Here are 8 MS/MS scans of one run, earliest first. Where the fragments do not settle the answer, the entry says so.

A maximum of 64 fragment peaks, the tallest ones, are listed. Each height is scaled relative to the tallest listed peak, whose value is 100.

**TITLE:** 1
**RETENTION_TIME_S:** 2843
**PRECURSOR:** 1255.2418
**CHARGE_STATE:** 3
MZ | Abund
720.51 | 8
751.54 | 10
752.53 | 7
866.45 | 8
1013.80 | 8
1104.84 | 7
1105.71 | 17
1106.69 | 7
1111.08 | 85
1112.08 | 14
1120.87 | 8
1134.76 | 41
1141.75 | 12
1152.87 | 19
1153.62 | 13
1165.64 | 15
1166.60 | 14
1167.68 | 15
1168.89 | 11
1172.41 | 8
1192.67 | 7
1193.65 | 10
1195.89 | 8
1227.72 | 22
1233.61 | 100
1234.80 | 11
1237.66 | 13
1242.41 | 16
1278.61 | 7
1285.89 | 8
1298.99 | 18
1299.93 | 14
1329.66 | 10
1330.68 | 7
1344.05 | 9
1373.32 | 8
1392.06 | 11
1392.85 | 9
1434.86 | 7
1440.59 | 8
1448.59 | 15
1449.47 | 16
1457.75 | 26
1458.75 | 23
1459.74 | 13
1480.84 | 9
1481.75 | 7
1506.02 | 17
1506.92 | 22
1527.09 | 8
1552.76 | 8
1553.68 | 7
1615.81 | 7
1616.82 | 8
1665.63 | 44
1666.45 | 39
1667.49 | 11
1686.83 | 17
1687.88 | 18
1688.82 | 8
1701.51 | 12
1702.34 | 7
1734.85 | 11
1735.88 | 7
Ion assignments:
751.54,y6
866.45,y7
1013.80,b18^2+
1104.84,y20^2+
1141.75,b21^2+
1165.64,y9
1166.60,y9 13C
1192.67,b10
1233.61,b23-H2O^2+
1242.41,b23^2+
1278.61,y10
1285.89,y23^2+
1298.99,b24^2+
1329.66,b11
1330.68,b11 13C
1392.06,b25^2+
1440.59,b12-NH3
1448.59,b26^2+
1457.75,b12
1458.75,b12 13C
1480.84,y12
1481.75,y12 13C
1506.02,b27^2+
1527.09,y27^2+
1665.63,b14-H2O
1666.45,b14-H2O 13C
1734.85,b31^2+
Suggested sequence: YVTEGC[+57.0215]HTMIHQPEGGLN[+0.9840]GQASDIWIDSQEIM[+15.9949]K via the M+2 peak
Certainty: 80%
Measured neutral mass: 3762.704 Da (M+2 peak)

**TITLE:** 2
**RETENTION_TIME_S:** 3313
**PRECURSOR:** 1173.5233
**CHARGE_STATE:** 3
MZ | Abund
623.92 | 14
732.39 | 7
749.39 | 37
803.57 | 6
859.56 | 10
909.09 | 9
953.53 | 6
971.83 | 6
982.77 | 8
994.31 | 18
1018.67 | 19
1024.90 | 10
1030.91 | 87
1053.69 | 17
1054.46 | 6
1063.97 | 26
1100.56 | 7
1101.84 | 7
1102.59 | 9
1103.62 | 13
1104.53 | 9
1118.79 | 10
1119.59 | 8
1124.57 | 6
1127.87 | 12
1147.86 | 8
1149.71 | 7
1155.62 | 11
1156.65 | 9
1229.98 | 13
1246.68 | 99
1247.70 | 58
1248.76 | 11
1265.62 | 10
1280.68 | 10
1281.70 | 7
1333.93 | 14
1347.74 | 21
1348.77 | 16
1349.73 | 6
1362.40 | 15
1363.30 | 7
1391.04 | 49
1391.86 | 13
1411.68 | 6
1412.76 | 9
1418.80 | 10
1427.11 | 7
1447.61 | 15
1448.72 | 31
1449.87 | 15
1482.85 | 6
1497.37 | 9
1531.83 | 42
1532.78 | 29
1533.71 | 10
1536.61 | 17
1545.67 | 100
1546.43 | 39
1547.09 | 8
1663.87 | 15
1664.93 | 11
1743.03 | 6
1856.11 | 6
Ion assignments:
732.39,y6-H2O
859.56,b18^2+
909.09,b19^2+
982.77,b20^2+
1053.69,b22^2+
1100.56,y20-H2O^2+
1124.57,y9
1147.86,b24^2+
1280.68,y11
1411.68,y12
1482.85,y13
1536.61,y14-NH3
Suggested sequence: HGHAGGHGDEDGGDSFAIVFAAMGVNMETAHFFK via the M+2 peak
Certainty: 90%
Measured neutral mass: 3517.548 Da (M+2 peak)

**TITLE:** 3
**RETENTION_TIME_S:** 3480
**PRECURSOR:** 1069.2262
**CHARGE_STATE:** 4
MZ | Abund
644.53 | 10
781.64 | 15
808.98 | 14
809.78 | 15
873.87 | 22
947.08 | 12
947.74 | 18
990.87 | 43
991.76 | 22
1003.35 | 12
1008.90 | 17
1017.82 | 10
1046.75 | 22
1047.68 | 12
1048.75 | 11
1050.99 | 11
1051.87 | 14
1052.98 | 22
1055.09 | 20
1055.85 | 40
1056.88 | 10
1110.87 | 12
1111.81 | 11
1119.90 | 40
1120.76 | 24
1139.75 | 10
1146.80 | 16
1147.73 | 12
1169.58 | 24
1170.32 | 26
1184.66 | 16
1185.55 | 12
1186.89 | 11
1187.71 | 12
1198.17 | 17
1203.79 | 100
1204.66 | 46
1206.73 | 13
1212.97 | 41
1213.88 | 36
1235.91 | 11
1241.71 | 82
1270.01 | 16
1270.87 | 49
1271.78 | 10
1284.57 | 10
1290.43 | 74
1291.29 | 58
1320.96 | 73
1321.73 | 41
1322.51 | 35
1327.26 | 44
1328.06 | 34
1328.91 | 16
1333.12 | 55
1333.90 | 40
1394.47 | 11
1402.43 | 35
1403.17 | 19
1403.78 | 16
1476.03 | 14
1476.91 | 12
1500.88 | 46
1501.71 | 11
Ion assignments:
644.53,y5
808.98,y19^3+ or y13^2+
947.08,y15^2+
1055.09,y17^2+
1119.90,y18^2+
1139.75,y9
1146.80,b18^2+
1212.97,y19^2+
1270.01,y20^2+
1320.96,y21^2+
1402.43,y22^2+
1476.03,y23^2+
Suggested sequence: M[+15.9949]QQFLGNNEDKFYTDWEESFESFDQMNLHENLLR via the M+3 peak
Certainty: 50%
Next best: M[+15.9949]QQFLGNNEDKFYTDWEESFESFDQMN[+0.9840]LHENLLR via the M+2 peak (20%); M[+15.9949]QQFLGNNEDKFYTDWEESFESFDQ[+0.9840]MNLHENLLR via the M+2 peak (20%); M[+15.9949]QQFLGNNEDKFYTDWEESFESFDQMNLHEN[+0.9840]LLR via the M+2 peak (5%)
The 1 Da shift has two readings: isotope or deamidation.
Measured neutral mass: 4272.876 Da (M+3 peak)

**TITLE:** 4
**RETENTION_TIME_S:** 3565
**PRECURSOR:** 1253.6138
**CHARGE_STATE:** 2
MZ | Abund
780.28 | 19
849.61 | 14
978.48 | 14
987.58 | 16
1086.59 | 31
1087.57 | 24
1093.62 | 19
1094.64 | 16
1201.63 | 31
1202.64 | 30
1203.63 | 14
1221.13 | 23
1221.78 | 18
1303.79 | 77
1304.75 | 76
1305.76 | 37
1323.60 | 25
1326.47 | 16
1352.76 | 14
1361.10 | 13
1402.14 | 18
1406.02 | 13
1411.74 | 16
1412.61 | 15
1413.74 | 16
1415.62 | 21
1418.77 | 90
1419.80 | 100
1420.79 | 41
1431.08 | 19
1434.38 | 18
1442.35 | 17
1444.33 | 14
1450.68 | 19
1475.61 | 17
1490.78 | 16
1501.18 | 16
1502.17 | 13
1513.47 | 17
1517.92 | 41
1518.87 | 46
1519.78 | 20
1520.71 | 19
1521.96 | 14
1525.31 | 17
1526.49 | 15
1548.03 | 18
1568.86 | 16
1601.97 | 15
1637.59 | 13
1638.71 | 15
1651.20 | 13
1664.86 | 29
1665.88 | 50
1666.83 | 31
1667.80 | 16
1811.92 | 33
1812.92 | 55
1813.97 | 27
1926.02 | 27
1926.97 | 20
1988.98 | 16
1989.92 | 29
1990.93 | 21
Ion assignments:
849.61,y7
978.48,y8
987.58,b8
1086.59,b9
1087.57,b9 13C
1093.62,y9
1094.64,y9 13C
1201.63,b10
1303.79,y11
1304.75,y11 13C
1411.74,b12
1412.61,b12 13C
1418.77,y12
1419.80,y12 13C
1517.92,y13
1518.87,y13 13C
1664.86,y14
1811.92,y15
1988.98,b17
Suggested sequence: MGYEVLFM[+15.9949]VDPIDEYAVQQLK via the M+2 peak
Certainty: 90%
Measured neutral mass: 2505.213 Da (M+2 peak)

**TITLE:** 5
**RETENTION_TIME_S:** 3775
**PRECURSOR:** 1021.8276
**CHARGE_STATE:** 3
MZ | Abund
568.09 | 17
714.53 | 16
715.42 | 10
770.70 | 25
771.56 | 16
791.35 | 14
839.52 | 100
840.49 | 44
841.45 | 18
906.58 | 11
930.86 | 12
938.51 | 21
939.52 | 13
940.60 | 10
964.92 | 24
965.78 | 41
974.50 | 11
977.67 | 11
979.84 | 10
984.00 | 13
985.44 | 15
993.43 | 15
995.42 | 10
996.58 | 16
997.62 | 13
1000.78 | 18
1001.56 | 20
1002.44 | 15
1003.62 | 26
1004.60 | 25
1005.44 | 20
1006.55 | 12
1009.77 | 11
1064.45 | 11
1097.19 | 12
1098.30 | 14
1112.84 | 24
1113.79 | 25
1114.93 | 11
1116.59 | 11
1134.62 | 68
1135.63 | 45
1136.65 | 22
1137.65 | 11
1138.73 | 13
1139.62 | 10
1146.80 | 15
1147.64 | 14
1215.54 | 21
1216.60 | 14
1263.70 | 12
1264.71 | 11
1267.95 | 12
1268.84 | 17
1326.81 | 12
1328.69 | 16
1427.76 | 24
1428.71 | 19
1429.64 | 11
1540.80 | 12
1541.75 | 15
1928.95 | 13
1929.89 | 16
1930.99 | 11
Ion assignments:
568.09,y9^2+
714.53,b13^2+
791.35,b7
839.52,y6
840.49,y6 13C
938.51,y7
939.52,y7 13C
974.50,y16^2+
1001.56,b9
1002.44,b9 13C
1112.84,b20^2+
1116.59,b10
1134.62,y9
1135.63,y9 13C
1215.54,b11
1216.60,b11 13C
1263.70,y10
1264.71,y10 13C
1328.69,b12
1427.76,b13
1428.71,b13 13C
1540.80,b14
1928.95,b17
1929.89,b17 13C
Suggested sequence: TLC[+57.0215]EDGDPLDVLVLMQEPVVPM[+15.9949]C[+57.0215]FLR via the M+1 peak
Certainty: 85%
Measured neutral mass: 3062.461 Da (M+1 peak)

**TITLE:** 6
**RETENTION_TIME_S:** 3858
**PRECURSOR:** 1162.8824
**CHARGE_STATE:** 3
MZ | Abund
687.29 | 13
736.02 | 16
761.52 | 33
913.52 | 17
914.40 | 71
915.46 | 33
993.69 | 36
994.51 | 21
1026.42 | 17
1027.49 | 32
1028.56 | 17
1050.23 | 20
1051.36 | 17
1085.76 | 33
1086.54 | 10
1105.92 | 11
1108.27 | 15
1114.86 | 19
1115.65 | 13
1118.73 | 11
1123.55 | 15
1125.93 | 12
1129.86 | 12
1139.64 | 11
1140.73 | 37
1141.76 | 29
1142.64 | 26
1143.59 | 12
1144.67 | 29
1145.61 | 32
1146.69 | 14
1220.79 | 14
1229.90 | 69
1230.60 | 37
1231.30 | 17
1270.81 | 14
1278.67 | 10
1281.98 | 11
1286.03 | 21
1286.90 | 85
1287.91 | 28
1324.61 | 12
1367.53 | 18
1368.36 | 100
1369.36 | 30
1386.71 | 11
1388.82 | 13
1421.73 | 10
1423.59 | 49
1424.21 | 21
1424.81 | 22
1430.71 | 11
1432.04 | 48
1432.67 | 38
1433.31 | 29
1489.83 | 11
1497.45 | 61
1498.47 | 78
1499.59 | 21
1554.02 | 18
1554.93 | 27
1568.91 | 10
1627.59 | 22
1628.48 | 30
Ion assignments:
687.29,y5
736.02,y12^2+
913.52,b7 or y15^2+
914.40,y7
915.46,y7 13C
993.69,y16^2+
1026.42,b8
1027.49,y8
1028.56,y8 13C
1050.23,y17^2+
1114.86,y18^2+
1123.55,b9-H2O or y9-NH3
1140.73,y9
1141.76,y9 13C
1229.90,y20^2+
1286.03,y21^2+ or b21^2+
1367.53,y22^2+ or b11-H2O
1432.04,y23^2+
1497.45,y24^2+
1498.47,b12
1499.59,b12 13C
1554.02,y25^2+
1627.59,y26^2+
Suggested sequence: MVFLMQYLDDELC[+57.0215]NQIC[+57.0215]GLLINIHMEDR via the M+3 peak
Certainty: 75%
Next best: MVFLMQYLDDELC[+57.0215]N[+0.9840]QIC[+57.0215]GLLINIHMEDR via the M+2 peak (15%)
The 1 Da shift has two readings: isotope or deamidation.
Measured neutral mass: 3485.625 Da (M+3 peak)

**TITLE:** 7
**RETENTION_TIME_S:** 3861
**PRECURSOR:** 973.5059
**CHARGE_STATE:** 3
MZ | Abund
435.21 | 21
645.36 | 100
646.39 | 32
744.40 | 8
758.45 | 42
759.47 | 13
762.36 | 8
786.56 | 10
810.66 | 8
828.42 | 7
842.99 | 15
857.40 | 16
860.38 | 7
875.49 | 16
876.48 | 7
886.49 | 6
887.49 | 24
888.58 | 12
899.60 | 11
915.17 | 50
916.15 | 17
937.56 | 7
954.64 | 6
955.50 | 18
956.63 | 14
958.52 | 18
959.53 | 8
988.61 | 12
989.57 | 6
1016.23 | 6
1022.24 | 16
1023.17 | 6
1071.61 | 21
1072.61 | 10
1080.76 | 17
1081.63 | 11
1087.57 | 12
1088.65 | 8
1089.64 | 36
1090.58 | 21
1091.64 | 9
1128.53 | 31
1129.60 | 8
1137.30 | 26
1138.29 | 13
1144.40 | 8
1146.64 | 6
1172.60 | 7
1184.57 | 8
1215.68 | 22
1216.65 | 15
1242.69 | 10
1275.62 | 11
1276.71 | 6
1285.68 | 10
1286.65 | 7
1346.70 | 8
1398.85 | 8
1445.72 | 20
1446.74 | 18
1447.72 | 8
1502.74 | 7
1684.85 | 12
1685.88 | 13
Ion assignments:
435.21,y3
645.36,y5
646.39,y5 13C
744.40,b7-H2O
758.45,y6
759.47,y6 13C
762.36,b7
786.56,y15^2+
842.99,b17-H2O^2+
857.40,b8-H2O
875.49,b8
876.48,b8 13C
886.49,y17^2+
887.49,y7
888.58,y7 13C
915.17,y18^2+
958.52,y8
959.53,y8 13C
988.61,b9
989.57,b9 13C
1016.23,b21^2+
1022.24,y20^2+
1071.61,b22-H2O^2+ or b10-H2O
1080.76,b22^2+
1087.57,y9
1088.65,y9 13C
1089.64,b10
1090.58,b10 13C
1128.53,b11-H2O or b23-H2O^2+
1137.30,b23^2+
1144.40,y22^2+
1146.64,b11
1215.68,y11
1216.65,y11 13C
1275.62,b12
1276.71,b12 13C
1346.70,b13
1398.85,y13-NH3
1445.72,b14
1446.74,b14 13C
1502.74,b15
1684.85,b17-H2O
1685.88,b17-H2O 13C
Suggested sequence: SLVAEMMILTGEAVGTVGAEAELPLPYR via the M+1 peak
Certainty: 99%
Measured neutral mass: 2917.496 Da (M+1 peak)

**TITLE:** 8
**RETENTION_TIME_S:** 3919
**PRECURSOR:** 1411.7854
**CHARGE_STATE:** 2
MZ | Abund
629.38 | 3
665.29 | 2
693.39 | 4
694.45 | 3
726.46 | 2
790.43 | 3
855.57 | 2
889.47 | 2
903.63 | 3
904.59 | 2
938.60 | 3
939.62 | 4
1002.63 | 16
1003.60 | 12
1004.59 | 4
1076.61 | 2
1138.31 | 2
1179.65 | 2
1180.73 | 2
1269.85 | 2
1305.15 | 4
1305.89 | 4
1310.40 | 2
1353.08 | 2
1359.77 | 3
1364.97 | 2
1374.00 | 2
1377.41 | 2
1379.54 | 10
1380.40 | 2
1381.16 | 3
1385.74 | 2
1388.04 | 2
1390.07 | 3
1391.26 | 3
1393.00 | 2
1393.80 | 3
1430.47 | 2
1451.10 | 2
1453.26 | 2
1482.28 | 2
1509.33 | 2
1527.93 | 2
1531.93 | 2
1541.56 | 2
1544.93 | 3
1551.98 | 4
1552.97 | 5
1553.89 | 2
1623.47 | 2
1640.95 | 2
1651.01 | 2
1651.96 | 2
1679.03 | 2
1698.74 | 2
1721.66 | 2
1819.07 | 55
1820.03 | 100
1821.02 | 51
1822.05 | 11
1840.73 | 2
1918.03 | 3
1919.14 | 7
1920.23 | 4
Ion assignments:
693.39,b6
790.43,b7
889.47,y7-H2O
903.63,b8
1002.63,b9
1003.60,b9 13C
1269.85,b12
1551.98,y13
1651.01,y14
1651.96,y14 13C
1819.07,y16
1918.03,y17
Suggested sequence: IVYLGM[+15.9949]PLVPAVTELMVAELLYLEK via the M+2 peak
Certainty: 90%
Measured neutral mass: 2821.556 Da (M+2 peak)

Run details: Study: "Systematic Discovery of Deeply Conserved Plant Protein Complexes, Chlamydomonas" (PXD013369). Origin (species): Chlamydomonas reinhardtii. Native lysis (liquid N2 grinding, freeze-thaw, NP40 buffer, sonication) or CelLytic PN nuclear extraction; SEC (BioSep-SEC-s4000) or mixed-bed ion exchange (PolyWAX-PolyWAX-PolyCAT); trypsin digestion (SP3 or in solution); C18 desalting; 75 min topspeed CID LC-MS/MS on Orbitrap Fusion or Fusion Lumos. Sample details: run type: fraction series; material: whole cells; fraction: 50. Protease: trypsin. Ion dissociation was performed by CID. Expect fragment mass errors of up to 0.5 m/z.